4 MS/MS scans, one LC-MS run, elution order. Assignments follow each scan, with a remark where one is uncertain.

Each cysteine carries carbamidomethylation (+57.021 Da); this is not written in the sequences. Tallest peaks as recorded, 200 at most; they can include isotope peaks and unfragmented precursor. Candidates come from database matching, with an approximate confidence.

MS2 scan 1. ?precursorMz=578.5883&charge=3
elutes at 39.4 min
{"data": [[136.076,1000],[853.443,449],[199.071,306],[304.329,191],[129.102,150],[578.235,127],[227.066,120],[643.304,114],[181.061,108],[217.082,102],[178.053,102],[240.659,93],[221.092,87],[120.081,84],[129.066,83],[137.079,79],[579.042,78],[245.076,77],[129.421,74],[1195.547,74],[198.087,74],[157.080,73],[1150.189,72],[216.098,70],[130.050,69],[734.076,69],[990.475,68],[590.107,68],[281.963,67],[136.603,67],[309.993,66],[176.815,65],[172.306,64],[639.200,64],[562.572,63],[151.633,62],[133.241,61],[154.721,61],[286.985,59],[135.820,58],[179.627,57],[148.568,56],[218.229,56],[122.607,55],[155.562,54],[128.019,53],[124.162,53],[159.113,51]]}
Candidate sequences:
* EDEYGASEPLTHEEK, possible
Neutral mass: 1732.743 Da
Fragment ions:
643.304 → y5
853.443 → y7
245.076 → b2
129.102 → y1-H2O
227.066 → b2-H2O
217.082 → a2
198.087 → int. GAS-H2O
216.098 → int. GAS
136.076 → Imm-Y
137.079 → Imm-Y iso1

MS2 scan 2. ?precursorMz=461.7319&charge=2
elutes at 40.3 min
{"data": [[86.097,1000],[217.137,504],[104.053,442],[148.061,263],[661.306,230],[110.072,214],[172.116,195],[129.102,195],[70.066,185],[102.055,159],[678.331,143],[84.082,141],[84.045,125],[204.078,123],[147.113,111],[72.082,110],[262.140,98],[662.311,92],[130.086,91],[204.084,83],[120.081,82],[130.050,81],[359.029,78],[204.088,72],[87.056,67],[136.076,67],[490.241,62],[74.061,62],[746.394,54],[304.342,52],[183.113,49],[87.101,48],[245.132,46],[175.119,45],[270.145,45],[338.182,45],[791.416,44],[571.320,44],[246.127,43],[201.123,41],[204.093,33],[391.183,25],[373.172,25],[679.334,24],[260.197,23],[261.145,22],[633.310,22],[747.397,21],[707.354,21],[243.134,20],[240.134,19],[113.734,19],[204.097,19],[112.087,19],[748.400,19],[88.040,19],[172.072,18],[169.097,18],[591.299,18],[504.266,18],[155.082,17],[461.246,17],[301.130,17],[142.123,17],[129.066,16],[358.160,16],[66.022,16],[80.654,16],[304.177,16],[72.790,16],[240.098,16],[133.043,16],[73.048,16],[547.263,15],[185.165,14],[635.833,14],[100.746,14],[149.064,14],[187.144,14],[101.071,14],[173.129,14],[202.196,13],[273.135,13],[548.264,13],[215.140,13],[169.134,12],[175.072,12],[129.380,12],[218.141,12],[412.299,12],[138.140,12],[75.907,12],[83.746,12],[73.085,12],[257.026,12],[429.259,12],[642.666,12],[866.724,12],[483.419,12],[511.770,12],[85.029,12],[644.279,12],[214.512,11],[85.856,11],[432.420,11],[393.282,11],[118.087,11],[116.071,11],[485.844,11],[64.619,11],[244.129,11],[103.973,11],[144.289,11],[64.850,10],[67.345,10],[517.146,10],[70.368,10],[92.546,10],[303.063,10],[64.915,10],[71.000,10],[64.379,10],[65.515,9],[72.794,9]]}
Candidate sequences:
* MLSSLEDK, confident
PTMs: none | Monoisotopic mass: 921.4477 Da | Mass error: +1.6 ppm | Intensity explained: 55% | Neutral mass: 921.449 Da
Fragment ions:
147.113 → y1
262.140 → y2
391.183 → y3
504.266 → y4
591.299 → y5
678.331 → y6
791.416 → y7
245.132 → b2
129.102 → y1-H2O
130.086 → y1-NH3
244.129 → y2-H2O
373.172 → y3-H2O
661.306 → y6-NH3
217.137 → a2
173.129 → int. LS-CO
175.072 → int. SS
183.113 → int. LS-H2O
201.123 → int. LS
215.140 → int. LE-CO
243.134 → int. LE
358.160 → int. LED
84.045 → Imm-E-H2O
84.082 → Imm-K-NH3
86.097 → Imm-L/I
88.040 → Imm-D
102.055 → Imm-E
104.053 → Imm-M
87.101 → Imm-L/I iso1
218.141 → a2 iso1
662.311 → y6-NH3 iso1
679.334 → y6 iso1

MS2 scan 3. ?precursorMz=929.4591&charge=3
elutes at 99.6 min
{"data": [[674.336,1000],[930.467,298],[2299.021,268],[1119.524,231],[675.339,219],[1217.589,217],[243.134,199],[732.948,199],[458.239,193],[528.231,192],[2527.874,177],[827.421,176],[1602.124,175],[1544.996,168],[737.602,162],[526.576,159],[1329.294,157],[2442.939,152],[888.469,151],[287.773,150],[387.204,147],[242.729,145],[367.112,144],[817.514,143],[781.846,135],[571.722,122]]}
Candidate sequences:
* SIWAFGPDNSGPNILVDDTLPSEVDK, possible
Neutral mass: 2785.355 Da
Fragment ions:
674.336 → y6
888.469 → y8
1217.589 → y11
387.204 → b3
458.239 → b4
528.231 → int. PSEVD
675.339 → y6 iso1

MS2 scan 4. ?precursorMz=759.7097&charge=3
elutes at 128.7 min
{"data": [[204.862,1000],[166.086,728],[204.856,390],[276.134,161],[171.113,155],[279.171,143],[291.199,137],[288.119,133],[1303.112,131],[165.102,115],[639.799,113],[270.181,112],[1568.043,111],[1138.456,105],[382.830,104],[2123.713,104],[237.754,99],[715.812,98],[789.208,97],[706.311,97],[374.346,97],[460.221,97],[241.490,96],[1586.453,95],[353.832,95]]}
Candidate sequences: unassigned
Neutral mass: 2276.107 Da

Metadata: The protein sample was treated with trypsin for digestion. The instrument was Q Exactive.